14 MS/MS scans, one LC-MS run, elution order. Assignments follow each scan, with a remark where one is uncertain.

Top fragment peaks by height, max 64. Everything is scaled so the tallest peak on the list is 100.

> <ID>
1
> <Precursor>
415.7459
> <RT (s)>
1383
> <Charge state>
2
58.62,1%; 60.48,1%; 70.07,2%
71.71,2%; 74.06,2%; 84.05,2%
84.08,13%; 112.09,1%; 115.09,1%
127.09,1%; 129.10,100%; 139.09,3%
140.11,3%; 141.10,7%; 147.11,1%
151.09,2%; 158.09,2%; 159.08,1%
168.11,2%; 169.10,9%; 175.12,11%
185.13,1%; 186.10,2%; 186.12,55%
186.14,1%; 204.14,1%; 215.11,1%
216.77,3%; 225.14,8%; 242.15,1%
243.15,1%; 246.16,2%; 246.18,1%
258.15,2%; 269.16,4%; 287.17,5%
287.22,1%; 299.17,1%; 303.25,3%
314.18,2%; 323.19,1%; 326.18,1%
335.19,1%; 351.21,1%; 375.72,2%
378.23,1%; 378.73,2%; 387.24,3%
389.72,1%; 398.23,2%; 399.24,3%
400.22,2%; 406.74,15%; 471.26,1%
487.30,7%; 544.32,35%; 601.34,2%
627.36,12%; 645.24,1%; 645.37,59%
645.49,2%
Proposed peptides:
1. GKTGGK[+56.0262]AR, 90%
Precursor mass error: +0.3 ppm
Matched intensity: 60%
Annotation: 645.37 [y6], 186.12 [b2], 544.32 [y5], 406.74 [p-H2O(2+)], 84.08 [K-NH3 immonium], 627.36 [y6-H2O], 175.12 [y1], 169.10 [b2-NH3], 487.30 [y4], 287.17 [b3], 269.16 [b3-H2O], 387.24 [y7(2+)], 168.11 [b2-H2O], 246.16 [y2], 158.09 [y1-NH3], 314.18 [y6-H2O(2+)], 74.06 [T immonium], 400.22 [int. TGGK[+56.0262]], 378.73 [y7-NH3(2+)], 323.19 [y6(2+)], 378.23 [y7-H2O(2+)], 159.08 [int. TG], 299.17 [int. GGK[+56.0262]], 326.18 [b4-H2O], 242.15 [int. GK[+56.0262]], 112.09 [R-NH3 immonium]

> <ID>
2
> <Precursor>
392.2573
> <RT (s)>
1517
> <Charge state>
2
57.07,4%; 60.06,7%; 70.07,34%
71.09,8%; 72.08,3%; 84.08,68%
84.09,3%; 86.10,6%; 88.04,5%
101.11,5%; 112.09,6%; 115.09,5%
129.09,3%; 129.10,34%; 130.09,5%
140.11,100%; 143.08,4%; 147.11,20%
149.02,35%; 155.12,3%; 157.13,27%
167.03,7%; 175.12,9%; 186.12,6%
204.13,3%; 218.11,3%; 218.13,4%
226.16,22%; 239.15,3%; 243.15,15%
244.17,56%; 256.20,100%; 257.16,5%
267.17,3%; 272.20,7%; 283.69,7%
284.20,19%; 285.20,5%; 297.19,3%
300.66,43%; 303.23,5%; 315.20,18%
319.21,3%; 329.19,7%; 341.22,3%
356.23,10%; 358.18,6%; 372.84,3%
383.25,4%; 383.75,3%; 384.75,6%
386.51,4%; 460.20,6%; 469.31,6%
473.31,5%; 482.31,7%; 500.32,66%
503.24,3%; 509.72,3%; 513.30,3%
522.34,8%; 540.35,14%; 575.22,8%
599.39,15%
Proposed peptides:
1. K[+56.0262]VGKAPK, 90%
Precursor mass error: -1.8 ppm
Matched intensity: 61%
Annotation: 256.20 [a2], 84.08 [K-NH3 immonium], 500.32 [y5], 244.17 [y2], 70.07 [P immonium], 129.10 [y1-H2O], 157.13 [a1], 226.16 [b4-H2O(2+)], 147.11 [y1], 284.20 [b2], 315.20 [y3], 599.39 [y6], 540.35 [b5], 356.23 [int. VGKA], 522.34 [b5-H2O], 469.31 [b4], 186.12 [int. GK], 130.09 [y1-NH3], 101.11 [K immonium], 257.16 [int. GKA], 383.25 [p-H2O(2+)], 383.75 [p-NH3(2+)], 319.21 [b6(2+)], 72.08 [V immonium], 267.17 [b2-NH3], 341.22 [b3], 297.19 [y3-H2O]

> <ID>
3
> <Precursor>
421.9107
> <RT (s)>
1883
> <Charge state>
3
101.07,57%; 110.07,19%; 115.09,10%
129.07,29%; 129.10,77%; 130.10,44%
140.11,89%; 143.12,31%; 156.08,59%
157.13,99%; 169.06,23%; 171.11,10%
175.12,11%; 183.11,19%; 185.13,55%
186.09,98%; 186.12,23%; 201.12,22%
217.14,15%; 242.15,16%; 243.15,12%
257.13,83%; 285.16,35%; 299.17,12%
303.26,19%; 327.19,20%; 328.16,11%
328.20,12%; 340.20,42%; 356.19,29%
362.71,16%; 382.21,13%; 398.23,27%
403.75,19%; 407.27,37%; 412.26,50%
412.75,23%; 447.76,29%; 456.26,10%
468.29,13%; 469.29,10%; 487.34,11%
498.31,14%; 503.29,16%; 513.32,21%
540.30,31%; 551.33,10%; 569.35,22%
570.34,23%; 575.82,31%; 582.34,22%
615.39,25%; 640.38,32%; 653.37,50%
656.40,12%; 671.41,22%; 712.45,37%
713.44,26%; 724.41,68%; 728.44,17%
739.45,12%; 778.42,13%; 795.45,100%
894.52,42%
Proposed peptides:
1. IAGQVAAANKK[+56.0262]H, 85%
Precursor mass error: +0.6 ppm
Matched intensity: 49%
Annotation: 795.45 [y7], 157.13 [a2], 257.13 [int. AGQ], 724.41 [y6], 156.08 [y1], 101.07 [Q immonium], 185.13 [b2], 653.37 [y5], 340.20 [y2], 894.52 [y8], 285.16 [int. GQV], 575.82 [y11(2+)], 540.30 [y10(2+)], 447.76 [y8(2+)], 398.23 [y7(2+)], 582.34 [y4], 327.19 [y5(2+)], 110.07 [H immonium], 242.15 [b3], 362.71 [y6(2+)], 503.29 [y9-NH3(2+)], 778.42 [b9-H2O], 468.29 [y3], 299.17 [int. QVA], 328.16 [int. AAAN]

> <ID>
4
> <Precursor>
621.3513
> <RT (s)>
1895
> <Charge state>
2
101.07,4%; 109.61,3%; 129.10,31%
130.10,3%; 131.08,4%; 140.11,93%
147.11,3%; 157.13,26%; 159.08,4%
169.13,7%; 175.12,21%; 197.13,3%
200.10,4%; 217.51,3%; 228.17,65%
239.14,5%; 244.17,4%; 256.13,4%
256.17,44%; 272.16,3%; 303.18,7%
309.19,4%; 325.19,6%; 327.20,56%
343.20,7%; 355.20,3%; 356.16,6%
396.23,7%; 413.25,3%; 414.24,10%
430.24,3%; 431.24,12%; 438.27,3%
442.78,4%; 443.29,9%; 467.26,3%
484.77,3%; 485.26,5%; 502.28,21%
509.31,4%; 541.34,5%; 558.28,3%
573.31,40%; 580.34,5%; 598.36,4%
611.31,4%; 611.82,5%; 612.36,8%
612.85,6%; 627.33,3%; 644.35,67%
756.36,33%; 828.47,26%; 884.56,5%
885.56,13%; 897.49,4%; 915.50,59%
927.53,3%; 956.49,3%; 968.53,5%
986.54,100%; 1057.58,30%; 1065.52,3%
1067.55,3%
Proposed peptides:
1. K[+56.0262]AASK[+56.0262]AAAQQR, 90%
Precursor mass error: -0.6 ppm
Matched intensity: 70%
Annotation: 986.54 [y9], 644.35 [y6], 228.17 [a2], 915.50 [y8], 327.20 [b3], 256.17 [b2], 573.31 [y5], 1057.58 [y10], 828.47 [y7], 157.13 [a1], 175.12 [y1], 502.28 [y4], 431.24 [y3], 414.24 [b4], 396.23 [b4-H2O], 303.18 [y2], 343.20 [int. ASK[+56.0262]], 325.19 [int. ASK[+56.0262]-H2O], 485.26 [y9-NH3(2+)], 239.14 [b2-NH3], 968.53 [y9-H2O], 580.34 [b5-H2O], 101.07 [Q immonium], 897.49 [y8-H2O], 309.19 [b3-H2O], 598.36 [b5], 244.17 [int. SK[+56.0262]-CO], 131.08 [int. AS-CO], 159.08 [int. AS], 200.10 [int. AQ], 484.77 [y9-H2O(2+)], 272.16 [int. SK[+56.0262]]

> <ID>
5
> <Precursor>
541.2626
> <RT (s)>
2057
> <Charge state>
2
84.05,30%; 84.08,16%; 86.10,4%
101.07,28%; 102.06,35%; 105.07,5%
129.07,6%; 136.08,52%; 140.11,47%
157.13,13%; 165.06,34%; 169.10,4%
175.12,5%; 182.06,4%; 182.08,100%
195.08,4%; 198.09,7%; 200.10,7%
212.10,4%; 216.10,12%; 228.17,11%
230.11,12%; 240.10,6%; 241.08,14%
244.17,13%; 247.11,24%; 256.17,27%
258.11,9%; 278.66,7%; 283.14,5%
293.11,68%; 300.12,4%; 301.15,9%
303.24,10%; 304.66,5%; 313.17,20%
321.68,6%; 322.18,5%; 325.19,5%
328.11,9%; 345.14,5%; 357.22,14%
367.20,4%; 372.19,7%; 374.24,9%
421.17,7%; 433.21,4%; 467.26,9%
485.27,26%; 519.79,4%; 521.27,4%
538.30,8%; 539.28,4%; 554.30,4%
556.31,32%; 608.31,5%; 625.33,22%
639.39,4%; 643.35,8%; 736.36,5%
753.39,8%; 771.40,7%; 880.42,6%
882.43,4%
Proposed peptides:
1. K[+56.0262]ATQASQEY, 50%
2. [+56.0262]-KATQASQEY, 40%
Annotation under the best match: 182.08 [y1], 293.11 [y2-H2O], 136.08 [Y immonium], 102.06 [E immonium], 556.31 [b5], 84.05 [E-H2O immonium], 101.07 [Q immonium], 256.17 [b2], 485.27 [b4], 625.33 [b6-H2O], 313.17 [b6-H2O(2+)], 357.22 [b3], 157.13 [a1], 216.10 [int. SQ], 230.11 [int. TQ], 228.17 [a2], 258.11 [int. QE], 301.15 [int. ATQ], 467.26 [b4-H2O], 753.39 [b7-H2O], 538.30 [b5-H2O], 643.35 [b6], 771.40 [b7], 198.09 [int. SQ-H2O], 421.17 [y3-H2O], 200.10 [int. QA], 372.19 [int. ATQA], 278.66 [b5(2+)], 240.10 [int. QE-H2O], 322.18 [b6(2+)], 283.14 [int. ATQ-H2O], 345.14 [int. SQE], 882.43 [b8-H2O], 539.28 [b5-NH3], 212.10 [int. TQ-H2O]

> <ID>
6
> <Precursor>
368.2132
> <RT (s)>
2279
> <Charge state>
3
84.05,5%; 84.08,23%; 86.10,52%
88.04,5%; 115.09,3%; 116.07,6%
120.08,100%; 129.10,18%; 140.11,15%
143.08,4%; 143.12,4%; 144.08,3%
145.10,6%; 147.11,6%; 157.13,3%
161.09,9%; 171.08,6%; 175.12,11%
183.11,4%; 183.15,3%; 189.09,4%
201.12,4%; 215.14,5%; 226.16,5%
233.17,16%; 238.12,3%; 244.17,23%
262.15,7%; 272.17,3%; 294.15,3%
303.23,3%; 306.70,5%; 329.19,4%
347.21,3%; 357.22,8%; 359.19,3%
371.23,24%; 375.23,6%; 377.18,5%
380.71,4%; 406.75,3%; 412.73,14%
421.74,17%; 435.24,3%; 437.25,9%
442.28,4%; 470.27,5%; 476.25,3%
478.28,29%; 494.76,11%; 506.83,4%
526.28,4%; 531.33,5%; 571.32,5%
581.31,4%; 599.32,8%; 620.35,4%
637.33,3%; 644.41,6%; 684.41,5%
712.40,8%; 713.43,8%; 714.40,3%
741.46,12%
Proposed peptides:
1. FLEK[+56.0262]REPK, 85%
Precursor mass error: -0.4 ppm
Matched intensity: 57%
Annotation: 120.08 [F immonium], 86.10 [L/I immonium], 478.28 [y7(2+)], 84.08 [K-NH3 immonium], 244.17 [y2], 129.10 [y1-H2O], 421.74 [y6(2+)], 233.17 [a2], 412.73 [y6-H2O(2+)], 712.40 [b5-H2O], 713.43 [y5], 357.22 [y5(2+)], 599.32 [int. EK[+56.0262]RE], 147.11 [y1], 84.05 [E-H2O immonium], 226.16 [y2-H2O], 470.27 [int. EK[+56.0262]R]

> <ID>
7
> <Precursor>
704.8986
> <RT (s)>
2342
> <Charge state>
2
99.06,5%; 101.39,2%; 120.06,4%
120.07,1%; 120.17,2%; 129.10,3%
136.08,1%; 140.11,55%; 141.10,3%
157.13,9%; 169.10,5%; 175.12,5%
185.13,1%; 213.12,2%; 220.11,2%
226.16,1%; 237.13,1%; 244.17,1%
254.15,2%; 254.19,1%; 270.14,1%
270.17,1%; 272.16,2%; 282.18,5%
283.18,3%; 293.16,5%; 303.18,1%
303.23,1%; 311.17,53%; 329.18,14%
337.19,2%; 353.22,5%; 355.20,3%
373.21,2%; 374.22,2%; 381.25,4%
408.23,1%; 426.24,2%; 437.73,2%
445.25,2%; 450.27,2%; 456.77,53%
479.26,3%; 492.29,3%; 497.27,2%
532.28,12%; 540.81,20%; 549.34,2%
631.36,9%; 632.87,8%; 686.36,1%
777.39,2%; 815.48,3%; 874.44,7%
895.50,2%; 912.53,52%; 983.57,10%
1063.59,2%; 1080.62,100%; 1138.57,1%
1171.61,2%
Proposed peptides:
1. GSK[+56.0262]PAPK[+56.0262]VSAAQR, 90%
Precursor mass error: -0.5 ppm
Matched intensity: 76%
Annotation: 1080.62 [y10], 456.77 [y8(2+)], 311.17 [b3-H2O], 912.53 [y8], 540.81 [y10(2+)], 329.18 [b3], 532.28 [y5], 983.57 [y9], 631.36 [y6], 632.87 [y11(2+)], 282.18 [int. K[+56.0262]P], 169.10 [int. PA], 353.22 [int. K[+56.0262]PA], 175.12 [y1], 381.25 [int. PK[+56.0262]V], 492.29 [y9(2+)], 815.48 [y7], 141.10 [int. PA-CO], 479.26 [b5-H2O], 426.24 [b4], 445.25 [y4], 374.22 [y3], 1063.59 [y10-NH3], 272.16 [int. SK[+56.0262]], 549.34 [int. PAPK[+56.0262]V], 497.27 [b5], 450.27 [int. K[+56.0262]PAP], 895.50 [y8-NH3], 254.15 [int. SK[+56.0262]-H2O], 254.19 [int. K[+56.0262]P-CO], 244.17 [int. SK[+56.0262]-CO], 303.18 [y2]

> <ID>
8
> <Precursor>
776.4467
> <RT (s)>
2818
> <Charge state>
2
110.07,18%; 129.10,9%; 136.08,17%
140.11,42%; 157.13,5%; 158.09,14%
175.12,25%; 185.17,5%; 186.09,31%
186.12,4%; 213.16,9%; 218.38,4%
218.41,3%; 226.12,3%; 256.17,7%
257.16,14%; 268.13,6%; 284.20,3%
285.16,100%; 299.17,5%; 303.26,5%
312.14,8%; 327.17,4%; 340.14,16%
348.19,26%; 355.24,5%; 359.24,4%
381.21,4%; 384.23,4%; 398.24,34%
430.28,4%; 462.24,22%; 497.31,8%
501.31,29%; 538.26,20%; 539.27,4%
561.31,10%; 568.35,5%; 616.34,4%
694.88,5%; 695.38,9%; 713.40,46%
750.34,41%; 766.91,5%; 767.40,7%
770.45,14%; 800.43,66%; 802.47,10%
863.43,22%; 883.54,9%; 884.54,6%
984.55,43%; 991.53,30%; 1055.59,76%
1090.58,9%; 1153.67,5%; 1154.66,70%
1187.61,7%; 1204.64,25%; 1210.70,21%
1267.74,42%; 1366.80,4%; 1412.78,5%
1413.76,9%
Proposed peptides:
1. NAVIVAK[+56.0262]SPDAAK[+56.0262]R, 90%
Precursor mass error: +0.5 ppm
Matched intensity: 59%
Annotation: 285.16 [b3], 1055.59 [y9], 1154.66 [y10], 800.43 [y7], 713.40 [y6], 984.55 [y8], 1267.74 [y11], 398.24 [b4], 186.09 [b2], 501.31 [y4], 175.12 [y1], 158.09 [a2], 257.16 [a3], 213.16 [int. VI], 695.38 [y6-H2O], 497.31 [b5], 256.17 [int. AK[+56.0262]], 268.13 [b3-NH3], 355.24 [int. VAK[+56.0262]], 568.35 [b6], 185.17 [int. VI-CO], 381.21 [b4-NH3], 1366.80 [y12], 430.28 [y3], 616.34 [y5], 359.24 [y2], 284.20 [int. AVI]

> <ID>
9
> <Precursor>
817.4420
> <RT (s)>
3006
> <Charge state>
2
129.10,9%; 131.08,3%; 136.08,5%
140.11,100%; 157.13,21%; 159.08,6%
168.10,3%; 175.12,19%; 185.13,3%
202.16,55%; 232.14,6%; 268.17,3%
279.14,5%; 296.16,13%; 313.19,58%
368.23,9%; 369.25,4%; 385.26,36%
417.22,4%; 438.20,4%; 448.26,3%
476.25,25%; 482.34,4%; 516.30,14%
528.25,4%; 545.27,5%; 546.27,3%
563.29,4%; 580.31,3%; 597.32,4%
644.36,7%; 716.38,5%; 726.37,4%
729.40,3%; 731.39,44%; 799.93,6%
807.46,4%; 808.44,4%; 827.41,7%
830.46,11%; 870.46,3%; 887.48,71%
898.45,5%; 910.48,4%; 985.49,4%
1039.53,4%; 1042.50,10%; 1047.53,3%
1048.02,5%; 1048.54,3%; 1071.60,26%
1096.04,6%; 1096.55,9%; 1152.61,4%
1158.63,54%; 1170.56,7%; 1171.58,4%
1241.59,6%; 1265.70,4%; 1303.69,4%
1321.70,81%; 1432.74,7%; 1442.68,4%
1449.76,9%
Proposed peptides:
1. K[+56.0262]QYSK[+56.0262]GVSQMPLR, 90%
Precursor mass error: +2.3 ppm
Matched intensity: 62%
Annotation: 1321.70 [y11], 887.48 [y8], 313.19 [b2], 1158.63 [y10], 731.39 [y6], 385.26 [y3], 1071.60 [y9], 476.25 [b3], 157.13 [a1], 175.12 [y1], 516.30 [y4], 296.16 [b2-NH3], 830.46 [y7], 1449.76 [y12], 368.23 [y3-NH3], 644.36 [y5], 1432.74 [y12-NH3], 545.27 [b4-H2O], 716.38 [y12-H2O(2+)], 136.08 [Y immonium], 1303.69 [y11-H2O], 808.44 [p-H2O(2+)], 870.46 [y8-NH3], 729.40 [b5-H2O], 448.26 [a3]

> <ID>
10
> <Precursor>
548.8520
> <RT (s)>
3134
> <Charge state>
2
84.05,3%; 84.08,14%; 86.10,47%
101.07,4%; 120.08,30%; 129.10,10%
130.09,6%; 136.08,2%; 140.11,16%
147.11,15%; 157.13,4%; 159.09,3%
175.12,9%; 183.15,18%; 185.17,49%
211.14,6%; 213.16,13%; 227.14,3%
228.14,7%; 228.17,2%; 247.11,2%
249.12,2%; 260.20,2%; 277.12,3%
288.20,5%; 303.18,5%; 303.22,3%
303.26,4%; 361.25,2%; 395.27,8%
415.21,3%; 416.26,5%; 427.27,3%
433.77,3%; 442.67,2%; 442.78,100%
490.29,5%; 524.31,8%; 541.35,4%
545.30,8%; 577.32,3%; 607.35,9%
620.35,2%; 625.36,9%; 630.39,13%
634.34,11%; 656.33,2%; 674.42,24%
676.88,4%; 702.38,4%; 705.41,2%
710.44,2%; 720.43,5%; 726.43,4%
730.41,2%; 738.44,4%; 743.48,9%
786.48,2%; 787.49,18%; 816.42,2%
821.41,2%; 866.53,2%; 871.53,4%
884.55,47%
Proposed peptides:
1. LVPLK[+56.0262]ETIK, 90%
Precursor mass error: -0.8 ppm
Matched intensity: 62%
Annotation: 442.78 [y7(2+)], 185.17 [a2], 86.10 [L/I immonium], 884.55 [y7], 183.15 [int. PL-CO], 787.49 [y6], 147.11 [y1], 84.08 [K-NH3 immonium], 213.16 [b2], 129.10 [y1-H2O], 625.36 [int. PLK[+56.0262]ET], 395.27 [int. PLK[+56.0262]], 524.31 [int. PLK[+56.0262]E], 211.14 [int. PL], 130.09 [y1-NH3], 490.29 [y4], 738.44 [int. PLK[+56.0262]ETI], 433.77 [y7-H2O(2+)], 84.05 [E-H2O immonium], 260.20 [y2], 361.25 [y3], 866.53 [y7-H2O]

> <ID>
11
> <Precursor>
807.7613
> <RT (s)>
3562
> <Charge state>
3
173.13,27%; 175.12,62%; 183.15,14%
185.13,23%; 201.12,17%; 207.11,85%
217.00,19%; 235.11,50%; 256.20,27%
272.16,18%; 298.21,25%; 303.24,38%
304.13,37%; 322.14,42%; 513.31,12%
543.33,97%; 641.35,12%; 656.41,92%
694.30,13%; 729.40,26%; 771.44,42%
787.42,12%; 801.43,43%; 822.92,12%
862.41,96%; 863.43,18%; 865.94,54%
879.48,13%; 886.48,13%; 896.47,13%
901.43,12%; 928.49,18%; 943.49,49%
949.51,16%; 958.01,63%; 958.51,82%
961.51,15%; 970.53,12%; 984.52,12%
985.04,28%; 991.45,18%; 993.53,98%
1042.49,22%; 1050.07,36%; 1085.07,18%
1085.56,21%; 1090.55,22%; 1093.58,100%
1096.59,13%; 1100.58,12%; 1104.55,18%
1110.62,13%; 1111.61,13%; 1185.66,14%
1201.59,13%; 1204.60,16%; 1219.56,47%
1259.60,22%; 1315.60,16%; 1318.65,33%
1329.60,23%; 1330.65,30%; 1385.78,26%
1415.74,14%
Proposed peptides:
1. AYSLAK[+56.0262]EQRLNFGDDIPSALR via the M+1 peak, 90%
Matched intensity: 62%
Annotation: 1093.58 [y19(2+)], 993.53 [y17(2+)], 543.33 [y5], 656.41 [y6], 207.11 [a2], 958.51 [y16(2+) isotope], 958.01 [y16(2+)], 175.12 [y1], 865.94 [y15(2+)], 235.11 [b2], 943.49 [y9], 801.43 [y14(2+)], 771.44 [y7], 322.14 [b3], 304.13 [b3-H2O], 1050.07 [y18(2+)], 173.13 [int. SL-CO], 729.40 [y19(3+)], 185.13 [int. LA], 1090.55 [y10], 272.16 [y5(2+)], 1085.07 [y19-NH3(2+)], 201.12 [int. SL], 1204.60 [y11], 949.51 [y16-NH3(2+)], 886.48 [y8], 984.52 [y17-H2O(2+)]

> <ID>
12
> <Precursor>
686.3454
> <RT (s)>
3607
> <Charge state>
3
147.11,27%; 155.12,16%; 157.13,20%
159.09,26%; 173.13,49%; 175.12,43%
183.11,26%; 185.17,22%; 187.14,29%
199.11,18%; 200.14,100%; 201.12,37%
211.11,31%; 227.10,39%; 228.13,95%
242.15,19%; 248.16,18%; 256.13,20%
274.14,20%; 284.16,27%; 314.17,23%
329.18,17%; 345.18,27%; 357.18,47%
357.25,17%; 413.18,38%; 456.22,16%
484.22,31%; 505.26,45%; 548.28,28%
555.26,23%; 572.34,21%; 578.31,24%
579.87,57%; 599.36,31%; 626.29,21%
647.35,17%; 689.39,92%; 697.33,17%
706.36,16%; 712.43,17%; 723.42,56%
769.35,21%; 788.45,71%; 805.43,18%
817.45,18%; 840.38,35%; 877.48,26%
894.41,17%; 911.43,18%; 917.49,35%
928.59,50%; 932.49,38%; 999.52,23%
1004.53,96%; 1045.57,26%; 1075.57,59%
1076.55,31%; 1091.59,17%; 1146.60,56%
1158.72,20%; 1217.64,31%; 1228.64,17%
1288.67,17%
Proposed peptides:
1. NLEPEWAAAASEVK[+56.0262]EQTK, 90%
Precursor mass error: +1.5 ppm
Matched intensity: 54%
Annotation: 200.14 [a2], 1004.53 [y8], 228.13 [b2], 689.39 [y5], 788.45 [y6], 1075.57 [y9], 1146.60 [y10], 357.18 [b3], 505.26 [y4], 227.10 [int. EP], 413.18 [int. PEW], 840.38 [b7], 917.49 [y7], 1217.64 [y11], 211.11 [b2-NH3], 484.22 [int. PEWA], 147.11 [y1], 159.09 [W immonium], 555.26 [int. PEWAA], 314.17 [int. K[+56.0262]E], 626.29 [int. PEWAAA], 769.35 [b6], 248.16 [y2], 199.11 [int. EP-CO], 911.43 [b8], 1288.67 [y12], 894.41 [b8-NH3], 329.18 [a3]

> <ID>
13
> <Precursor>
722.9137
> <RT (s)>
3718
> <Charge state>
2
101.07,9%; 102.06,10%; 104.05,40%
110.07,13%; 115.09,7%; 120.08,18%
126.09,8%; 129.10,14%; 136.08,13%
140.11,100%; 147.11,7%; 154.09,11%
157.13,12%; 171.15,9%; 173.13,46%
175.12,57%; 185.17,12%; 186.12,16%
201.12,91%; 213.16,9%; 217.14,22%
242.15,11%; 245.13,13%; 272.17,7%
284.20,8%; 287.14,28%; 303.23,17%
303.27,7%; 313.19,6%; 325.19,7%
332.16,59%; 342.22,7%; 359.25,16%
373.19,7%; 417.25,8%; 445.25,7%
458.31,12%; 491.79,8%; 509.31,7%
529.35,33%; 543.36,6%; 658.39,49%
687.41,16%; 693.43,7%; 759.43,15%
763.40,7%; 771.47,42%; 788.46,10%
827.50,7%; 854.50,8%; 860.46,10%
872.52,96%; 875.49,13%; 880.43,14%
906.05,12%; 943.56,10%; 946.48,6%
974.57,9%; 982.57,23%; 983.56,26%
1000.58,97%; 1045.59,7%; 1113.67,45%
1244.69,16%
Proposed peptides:
1. SLMIQTLEAVK[+56.0262]R, 90%
Precursor mass error: +0.6 ppm
Matched intensity: 64%
Annotation: 1000.58 [y8], 872.52 [y7], 201.12 [b2], 332.16 [b3], 175.12 [y1], 658.39 [y5], 173.13 [a2], 1113.67 [y9], 771.47 [y6], 104.05 [M immonium], 529.35 [y4], 983.56 [y8-NH3], 982.57 [y8-H2O], 217.14 [int. LM-CO], 1244.69 [y10], 359.25 [y2], 245.13 [int. LM], 458.31 [y3], 242.15 [int. IQ], 102.06 [E immonium], 101.07 [Q immonium], 284.20 [int. VK[+56.0262]], 491.79 [y8-H2O(2+)], 854.50 [y7-H2O], 417.25 [a4], 342.22 [y2-NH3], 373.19 [int. MIQ], 445.25 [b4]

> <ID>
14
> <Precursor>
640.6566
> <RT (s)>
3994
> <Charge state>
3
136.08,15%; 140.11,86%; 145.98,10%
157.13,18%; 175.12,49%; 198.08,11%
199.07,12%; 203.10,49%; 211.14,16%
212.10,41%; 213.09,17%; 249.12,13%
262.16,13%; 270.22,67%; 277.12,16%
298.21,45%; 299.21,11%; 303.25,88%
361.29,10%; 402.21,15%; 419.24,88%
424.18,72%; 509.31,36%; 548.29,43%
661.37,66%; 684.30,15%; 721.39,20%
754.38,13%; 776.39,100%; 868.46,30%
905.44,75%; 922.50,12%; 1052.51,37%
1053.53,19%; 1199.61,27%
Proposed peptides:
1. [+56.0262]-KIPNPDFFEDLEPFR, 60%
2. K[+56.0262]IPNPDFFEDLEPFR, 30%
Annotation under the best match: 776.39 [y6], 419.24 [y3], 905.44 [y7], 424.18 [int. PNPD], 270.22 [a2], 661.37 [y5], 175.12 [y1], 298.21 [b2], 548.29 [y4], 212.10 [int. PN], 1052.51 [y8], 509.31 [b4], 868.46 [b7], 721.39 [b6], 157.13 [a1], 213.09 [int. PD], 211.14 [int. IP], 277.12 [int. FE], 402.21 [y3-NH3], 249.12 [int. FE-CO]

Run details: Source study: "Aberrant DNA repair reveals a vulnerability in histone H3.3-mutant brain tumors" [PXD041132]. Sample source (organism): Homo sapiens. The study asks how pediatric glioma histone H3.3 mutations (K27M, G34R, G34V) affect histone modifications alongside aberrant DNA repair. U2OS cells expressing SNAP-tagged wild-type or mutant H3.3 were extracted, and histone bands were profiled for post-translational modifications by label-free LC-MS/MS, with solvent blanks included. Conditions of this sample: strain: U2OS; material: cells (histone gel bands from total extract). Enzymatic digestion was performed using trypsin. The spectra come from Q Exactive HF, and fragmentation was by HCD.